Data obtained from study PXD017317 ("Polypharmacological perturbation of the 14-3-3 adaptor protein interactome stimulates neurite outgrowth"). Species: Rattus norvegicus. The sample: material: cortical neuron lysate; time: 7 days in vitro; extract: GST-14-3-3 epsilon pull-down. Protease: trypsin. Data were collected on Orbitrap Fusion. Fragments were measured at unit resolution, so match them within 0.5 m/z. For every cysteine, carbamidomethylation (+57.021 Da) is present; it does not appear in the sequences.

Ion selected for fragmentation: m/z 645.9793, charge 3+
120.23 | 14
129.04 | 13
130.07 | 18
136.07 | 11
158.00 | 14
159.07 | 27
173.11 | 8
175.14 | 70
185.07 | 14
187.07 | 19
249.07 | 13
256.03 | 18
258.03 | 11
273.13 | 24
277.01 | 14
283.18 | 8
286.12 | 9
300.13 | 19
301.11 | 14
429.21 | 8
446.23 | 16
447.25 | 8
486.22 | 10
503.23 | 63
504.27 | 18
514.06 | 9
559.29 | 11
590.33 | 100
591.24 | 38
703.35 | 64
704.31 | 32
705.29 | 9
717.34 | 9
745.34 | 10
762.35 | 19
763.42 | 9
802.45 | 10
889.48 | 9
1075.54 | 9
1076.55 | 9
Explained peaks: 175.14 = y(1), 446.23 = y(4), 503.23 = y(5), 590.33 = y(6), 703.35 = y(7), 802.45 = y(8), 889.48 = y(9), 1075.54 = y(11), 277.01 = b(2), 762.35 = b(6), 717.34 = b(13)(2+), 158.00 = y(1)-NH3, 273.13 = y(2)-NH3, 429.21 = y(4)-NH3, 486.22 = y(5)-NH3, 249.07 = a(2), 745.34 = b(6)-NH3 or y(14)(2+), 159.07 = imm W, 504.27 = y(5) M+1, 591.24 = y(6) M+1, 704.31 = y(7) M+1, 763.42 = b(6) M+1
Peptide call: FENGQWVADSVISGGVDR [near certain]
Mods: none
Theoretical neutral mass: 1934.9123 Da
Error: +2.0 ppm
Backbone bonds with an ion: 10 of 17
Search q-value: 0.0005
Order not fixed by the main ion series: F1-E2, N3-W6, A8-D9, G15-D17